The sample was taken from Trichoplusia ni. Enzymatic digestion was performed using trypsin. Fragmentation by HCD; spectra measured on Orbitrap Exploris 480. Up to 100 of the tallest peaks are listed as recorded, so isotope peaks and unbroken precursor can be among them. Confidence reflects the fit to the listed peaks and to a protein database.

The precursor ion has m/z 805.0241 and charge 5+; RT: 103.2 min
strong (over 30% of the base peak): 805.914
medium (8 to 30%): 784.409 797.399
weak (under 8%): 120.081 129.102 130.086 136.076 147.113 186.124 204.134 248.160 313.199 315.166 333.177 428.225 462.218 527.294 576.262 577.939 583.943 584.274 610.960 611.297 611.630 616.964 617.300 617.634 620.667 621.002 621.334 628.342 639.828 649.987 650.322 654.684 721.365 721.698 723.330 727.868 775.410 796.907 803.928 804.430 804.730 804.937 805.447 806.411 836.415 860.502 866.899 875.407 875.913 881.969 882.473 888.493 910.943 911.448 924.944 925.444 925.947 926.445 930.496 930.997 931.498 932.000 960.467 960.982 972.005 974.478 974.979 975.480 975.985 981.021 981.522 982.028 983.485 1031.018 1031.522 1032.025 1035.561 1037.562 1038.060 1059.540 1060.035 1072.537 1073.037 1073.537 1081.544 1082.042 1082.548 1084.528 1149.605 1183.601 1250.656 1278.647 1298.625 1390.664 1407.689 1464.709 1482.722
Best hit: HYLDRC[Carbamidomethyl]FDRTGQLSVVITPGVGVFEVDRELTNVTK, probability 90%
Formula: C177H282N50O55S; Monoisotopic mass: 4020.0527 Da; Error: +7.8 ppm; Explained intensity: 24%; Species: Trichoplusia ni; Measured neutral mass: 4020.084 Da
Peaks accounted for: 147.113 -> y1 +K, 248.160 -> y2 +T, 775.410 -> y13 2+, 881.969 -> y16 2+ +GVG, 930.496 -> y17 2+ +P, 620.667 -> y17 3+, 981.021 -> y18 2+ +T, 1037.562 -> y19 2+ +I, 875.407 -> b14 2+, 583.943 -> b14 3+, 924.944 -> b15 2+ +V, 616.964 -> b15 3+, 974.478 -> b16 2+ +V, 649.987 -> b16 3+, 1031.018 -> b17 2+ +I, 1081.544 -> b18 2+ +T, 721.365 -> b18 3+, 129.102 -> y1-H2O, 130.086 -> y1-NH3, 866.899 -> b14-NH3 2+, 1072.537 -> b18-H2O 2+, 315.166 -> int(TNV), 120.081 -> immonium F, 136.076 -> immonium Y, 584.274 -> b14 3+ 13C, 617.300 -> b15 3+ 13C, 617.634 -> b15 3+ 13C2, 621.002 -> y17 3+ 13C, 621.334 -> y17 3+ 13C2, 650.322 -> b16 3+ 13C, 721.698 -> b18 3+ 13C, 875.913 -> b14 2+ 13C, 882.473 -> y16 2+ 13C, 925.444 -> b15 2+ 13C, 925.947 -> b15 2+ 13C2, 926.445 -> b15 2+ 13C3, 930.997 -> y17 2+ 13C, 931.498 -> y17 2+ 13C2, 932.000 -> y17 2+ 13C3, 974.979 -> b16 2+ 13C, 975.480 -> b16 2+ 13C2, 975.985 -> b16 2+ 13C3, 981.522 -> y18 2+ 13C, 982.028 -> y18 2+ 13C2, 1031.522 -> b17 2+ 13C, 1032.025 -> b17 2+ 13C2, 1038.060 -> y19 2+ 13C, 1073.037 -> b18-H2O 2+ 13C, 1073.537 -> b18-H2O 2+ 13C2, 1082.042 -> b18 2+ 13C, 1082.548 -> b18 2+ 13C2